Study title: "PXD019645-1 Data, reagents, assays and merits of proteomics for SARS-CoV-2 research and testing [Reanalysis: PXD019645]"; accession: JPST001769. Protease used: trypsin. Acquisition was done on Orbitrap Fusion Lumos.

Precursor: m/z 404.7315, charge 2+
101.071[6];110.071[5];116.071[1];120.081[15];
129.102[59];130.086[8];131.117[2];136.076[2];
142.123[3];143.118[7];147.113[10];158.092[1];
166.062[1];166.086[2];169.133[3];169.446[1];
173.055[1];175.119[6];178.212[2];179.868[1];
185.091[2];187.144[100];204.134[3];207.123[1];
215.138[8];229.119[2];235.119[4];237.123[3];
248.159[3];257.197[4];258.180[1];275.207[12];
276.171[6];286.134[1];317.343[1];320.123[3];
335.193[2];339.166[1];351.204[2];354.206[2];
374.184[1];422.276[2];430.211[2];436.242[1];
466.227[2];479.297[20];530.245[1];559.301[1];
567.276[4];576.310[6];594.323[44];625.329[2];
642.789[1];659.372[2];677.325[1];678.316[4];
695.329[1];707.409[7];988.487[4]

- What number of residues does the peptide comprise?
  It has 7 residues.

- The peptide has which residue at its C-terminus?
  Lysine, symbol K.

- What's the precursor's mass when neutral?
  The neutral mass is 807.448 Da, from (m/z − 1.00728) × 2.

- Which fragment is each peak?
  {"F immonium": 120.081, "y1-H2O": 129.102, "y1-NH3": 130.086, "y1": 147.113, "internal DG": 173.055, "a2": 187.144, "b2": 215.138, "internal LD": 229.119, "y2-H2O": 257.197, "y2-NH3": 258.180, "y2": 275.207, "internal FK": 276.171, "internal DGF": 320.123, "y6 2+": 354.206, "y3": 422.276, "y4": 479.297, "y5-H2O": 576.310, "y5": 594.323, "y6": 707.409}

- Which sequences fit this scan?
  TLDGFKK
Confidence: 99%

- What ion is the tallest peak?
  m/z 187.144 corresponds to a2, i.e. the first 2 residues (TL), charge 1+, minus CO.

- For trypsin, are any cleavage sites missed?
  1, namely after K6.

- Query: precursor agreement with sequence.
  Referenced to the computed m/z of 404.7318, the error is -0.7 ppm.